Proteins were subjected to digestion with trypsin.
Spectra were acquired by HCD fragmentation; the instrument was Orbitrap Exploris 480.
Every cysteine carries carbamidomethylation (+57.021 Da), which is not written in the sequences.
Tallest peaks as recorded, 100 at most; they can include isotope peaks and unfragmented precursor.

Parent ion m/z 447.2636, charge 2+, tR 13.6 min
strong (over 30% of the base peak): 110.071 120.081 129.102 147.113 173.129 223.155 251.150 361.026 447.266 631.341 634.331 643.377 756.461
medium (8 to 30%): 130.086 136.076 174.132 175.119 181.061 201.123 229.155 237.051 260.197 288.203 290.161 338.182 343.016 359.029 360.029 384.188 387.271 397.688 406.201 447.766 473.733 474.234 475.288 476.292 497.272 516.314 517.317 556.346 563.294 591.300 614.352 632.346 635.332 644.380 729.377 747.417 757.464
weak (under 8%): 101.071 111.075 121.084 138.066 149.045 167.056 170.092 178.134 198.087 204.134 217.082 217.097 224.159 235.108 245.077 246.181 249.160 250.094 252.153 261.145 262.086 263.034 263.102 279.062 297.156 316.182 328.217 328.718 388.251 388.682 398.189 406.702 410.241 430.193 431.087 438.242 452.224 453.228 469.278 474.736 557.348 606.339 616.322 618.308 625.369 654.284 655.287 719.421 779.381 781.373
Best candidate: HISPAGAIK, probability 0.99
Mods: none | Elemental formula: C40H68N12O11 | Precursor error: -0.5 ppm | Bond coverage: 7 of 8 | Source protein: Aconitate hydratase (acnA, A0ABY3H1X5) | Protein positions: 689-697 | Protein's organism: Streptomyces albidoflavus | Measured neutral mass: 892.513 Da | Termini: one end was not made by the enzyme | Order taken from the database: P4-A5
Ion assignments: [(147.113, "y1"), (260.197, "y2"), (388.251, "y4"), (556.346, "y6"), (643.377, "y7"), (756.461, "y8"), (251.150, "b2"), (338.182, "b3"), (563.294, "b6"), (634.331, "b7"), (747.417, "b8"), (129.102, "y1-18"), (130.086, "y1-17"), (625.369, "y7-18"), (616.322, "b7-18"), (223.155, "a2"), (606.339, "a7"), (719.421, "a8"), (447.266, "precursor(2+)"), (297.156, "internal-PAGA"), (410.241, "internal-PAGAI"), (110.071, "H immonium"), (111.075, "H immonium+i"), (224.159, "a2+i"), (252.153, "b2+i"), (447.766, "precursor(2+)+i"), (557.348, "y6+i"), (635.332, "b7+i"), (644.380, "y7+i"), (757.464, "y8+i")]